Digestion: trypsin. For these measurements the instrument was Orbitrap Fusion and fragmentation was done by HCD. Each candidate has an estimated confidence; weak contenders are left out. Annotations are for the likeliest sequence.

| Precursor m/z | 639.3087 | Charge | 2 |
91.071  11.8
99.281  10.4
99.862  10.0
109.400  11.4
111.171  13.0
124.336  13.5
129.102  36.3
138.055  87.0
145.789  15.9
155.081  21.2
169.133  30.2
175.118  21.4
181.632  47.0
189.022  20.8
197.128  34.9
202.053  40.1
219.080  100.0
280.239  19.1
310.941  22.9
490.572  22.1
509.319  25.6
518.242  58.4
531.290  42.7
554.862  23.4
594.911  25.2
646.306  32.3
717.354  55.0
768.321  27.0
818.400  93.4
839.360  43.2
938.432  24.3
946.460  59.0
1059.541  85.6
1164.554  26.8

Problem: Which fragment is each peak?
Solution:
  175.118 y1 +R
  531.290 y4 +EQV
  717.354 y6 +AD
  818.400 y7 +T
  946.460 y8 +Q
  1059.541 y9 +L
  219.080 b2 +AM[Oxidation]
  155.081 b2-CH4SO

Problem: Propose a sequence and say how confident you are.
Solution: AM[Oxidation]LQTADEQVR - secure

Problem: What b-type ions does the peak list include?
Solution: b2.

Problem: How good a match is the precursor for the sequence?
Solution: Calc. m/z 639.3114, error -4.1 ppm.

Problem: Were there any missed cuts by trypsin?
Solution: Count: 0.

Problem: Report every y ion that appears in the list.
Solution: y1, y4, y6, y7, y8 and y9.